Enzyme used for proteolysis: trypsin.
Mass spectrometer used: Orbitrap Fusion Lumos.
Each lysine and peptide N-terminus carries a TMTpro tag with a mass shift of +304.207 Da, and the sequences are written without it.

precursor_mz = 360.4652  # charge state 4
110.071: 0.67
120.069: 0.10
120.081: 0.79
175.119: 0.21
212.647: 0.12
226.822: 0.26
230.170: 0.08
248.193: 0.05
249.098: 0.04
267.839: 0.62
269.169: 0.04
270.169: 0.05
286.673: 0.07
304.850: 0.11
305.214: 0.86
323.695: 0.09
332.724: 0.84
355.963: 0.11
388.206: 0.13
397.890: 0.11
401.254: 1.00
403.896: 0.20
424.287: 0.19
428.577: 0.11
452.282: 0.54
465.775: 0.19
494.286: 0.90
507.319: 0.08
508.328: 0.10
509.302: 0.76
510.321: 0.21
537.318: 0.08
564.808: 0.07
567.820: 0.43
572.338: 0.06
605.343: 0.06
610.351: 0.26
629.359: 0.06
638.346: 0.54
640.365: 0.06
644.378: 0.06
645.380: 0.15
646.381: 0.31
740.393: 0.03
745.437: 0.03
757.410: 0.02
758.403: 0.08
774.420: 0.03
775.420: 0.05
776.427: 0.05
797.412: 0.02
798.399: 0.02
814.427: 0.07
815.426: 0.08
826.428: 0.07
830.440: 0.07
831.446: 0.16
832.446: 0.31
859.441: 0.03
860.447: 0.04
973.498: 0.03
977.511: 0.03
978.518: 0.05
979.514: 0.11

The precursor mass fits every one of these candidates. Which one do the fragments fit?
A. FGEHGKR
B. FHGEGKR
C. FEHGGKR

A, FGEHGKR. The b and y ions that match come to 10 for A, 6 for B and 6 for C.

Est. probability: 99%
Fragment matches:
110.071: H immonium
120.081: F immonium
175.119: y1
267.839: y4³⁺
305.214: whole tag
332.724: y3²⁺
355.963: p-H2O⁴⁺
388.206: b4²⁺
401.254: y4²⁺
424.287: a1
452.282: b1
465.775: y5²⁺
494.286: y6²⁺
509.302: b2
610.351: a3
638.346: b3